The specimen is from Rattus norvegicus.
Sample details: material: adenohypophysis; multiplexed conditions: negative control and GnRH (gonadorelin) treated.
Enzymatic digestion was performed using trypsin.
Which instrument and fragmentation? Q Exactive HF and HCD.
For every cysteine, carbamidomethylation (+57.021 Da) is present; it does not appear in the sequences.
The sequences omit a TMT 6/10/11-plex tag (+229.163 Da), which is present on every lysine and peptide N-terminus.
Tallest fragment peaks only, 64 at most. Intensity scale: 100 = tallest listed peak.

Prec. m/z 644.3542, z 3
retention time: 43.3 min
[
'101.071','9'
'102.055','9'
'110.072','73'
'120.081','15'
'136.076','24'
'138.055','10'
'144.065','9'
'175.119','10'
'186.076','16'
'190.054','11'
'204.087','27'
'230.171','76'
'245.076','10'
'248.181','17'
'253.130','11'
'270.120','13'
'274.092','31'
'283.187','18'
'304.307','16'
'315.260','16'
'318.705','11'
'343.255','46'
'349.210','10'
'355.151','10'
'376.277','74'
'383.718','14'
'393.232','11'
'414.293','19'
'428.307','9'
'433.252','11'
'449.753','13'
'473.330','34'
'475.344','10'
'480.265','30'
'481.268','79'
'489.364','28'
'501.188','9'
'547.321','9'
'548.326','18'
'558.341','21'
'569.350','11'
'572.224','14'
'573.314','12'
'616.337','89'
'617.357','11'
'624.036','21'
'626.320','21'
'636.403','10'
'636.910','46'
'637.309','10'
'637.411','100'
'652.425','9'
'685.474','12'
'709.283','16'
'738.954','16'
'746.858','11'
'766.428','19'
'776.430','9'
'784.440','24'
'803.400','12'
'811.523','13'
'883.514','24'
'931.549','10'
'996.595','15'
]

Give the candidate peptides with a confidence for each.
#1 IPEQSVLLLHACAHN - 0.99

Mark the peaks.
101.071	imm. Q
102.055	imm. E
110.072	imm. H
230.171	intact tag
270.120	y2
315.260	a1
343.255	b1
501.188	y4
569.350	b3
572.224	y5
709.283	y6
766.428	b5-H2O
784.440	b5
883.514	b6
996.595	b7

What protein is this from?
Aspartate aminotransferase, mitochondrial (Got2, P00507), residues 201 to 215; number of other genes with the same peptide: 1.

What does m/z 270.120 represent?
You are looking at y2 at m/z 270.120, which corresponds to the last 2 residues (HN), charge 1+.

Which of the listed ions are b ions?
b1, b3, b5, b6 and b7.

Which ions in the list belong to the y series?
y2, y4, y5 and y6.